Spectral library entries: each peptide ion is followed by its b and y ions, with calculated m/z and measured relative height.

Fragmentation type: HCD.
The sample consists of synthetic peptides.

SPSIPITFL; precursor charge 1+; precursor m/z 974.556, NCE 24
272.124 2 b3
380.218 3 y3
385.208 7 b4
482.261 2 b5
590.355 100 y5
595.345 13 b6
696.393 10 b7
703.439 3 y6
843.461 11 b8

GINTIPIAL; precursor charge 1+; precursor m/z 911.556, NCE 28
171.113 2 b2
203.139 3 y2
285.156 7 b3
316.223 2 y3
386.203 48 b4
413.276 100 y4
499.287 14 b5
526.360 3 y5
596.340 2 b6
780.461 2 b8

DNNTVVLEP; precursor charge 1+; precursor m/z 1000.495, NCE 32
116.071 5 y1
230.077 38 b2
245.113 4 y2
344.120 27 b3
445.168 100 b4
544.236 49 b5
643.305 31 b6
756.389 7 b7
885.431 4 b8